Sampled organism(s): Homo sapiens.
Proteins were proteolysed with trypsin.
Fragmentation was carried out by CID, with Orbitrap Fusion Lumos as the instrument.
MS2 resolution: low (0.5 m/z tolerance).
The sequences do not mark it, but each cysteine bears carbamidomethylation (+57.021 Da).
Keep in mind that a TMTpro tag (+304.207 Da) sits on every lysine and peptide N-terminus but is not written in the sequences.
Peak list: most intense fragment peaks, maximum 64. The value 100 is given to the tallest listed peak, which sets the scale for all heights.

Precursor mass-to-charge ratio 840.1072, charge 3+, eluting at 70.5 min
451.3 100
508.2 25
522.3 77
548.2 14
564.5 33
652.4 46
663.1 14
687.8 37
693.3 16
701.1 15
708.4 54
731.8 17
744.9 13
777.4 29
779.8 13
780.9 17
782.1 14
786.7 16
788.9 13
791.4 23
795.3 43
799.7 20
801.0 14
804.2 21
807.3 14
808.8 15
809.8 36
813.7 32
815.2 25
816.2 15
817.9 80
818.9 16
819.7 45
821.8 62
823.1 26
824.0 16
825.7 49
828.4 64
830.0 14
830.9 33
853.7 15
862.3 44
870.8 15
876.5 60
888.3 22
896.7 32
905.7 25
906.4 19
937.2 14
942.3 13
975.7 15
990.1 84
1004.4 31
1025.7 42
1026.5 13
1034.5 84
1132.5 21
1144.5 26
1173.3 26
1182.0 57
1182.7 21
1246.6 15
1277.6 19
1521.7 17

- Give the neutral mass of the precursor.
  2517.300 Da, from (m/z − 1.00728) × 3.

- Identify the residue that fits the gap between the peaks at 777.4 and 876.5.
  The residue matching the gap of 99.1 is valine (V), residue mass 99.1.

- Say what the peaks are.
  y1+ +K at 451.3, y2+ +A at 522.3, y3+ +W at 708.4, y4+ +S at 795.3, y7+ +SDF at 1144.5, y12++ at 821.8, b4+ at 777.4, b5+ +V at 876.5, b6+ +Q at 1004.4, b7+ +Q at 1132.5, b8+ +N at 1246.6, b9++ +G at 652.4, b10++ +A at 687.8, b12++ +SD at 788.9, b13++ +F at 862.3, b14++ +S at 906.4, b16++ +WA at 1034.5, b15-H2O++ at 990.1, b16-H2O++ at 1025.7

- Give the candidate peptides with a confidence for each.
  TEEIVQQNGASDFSWAK
P(correct): 0.99
Other possibilities: none found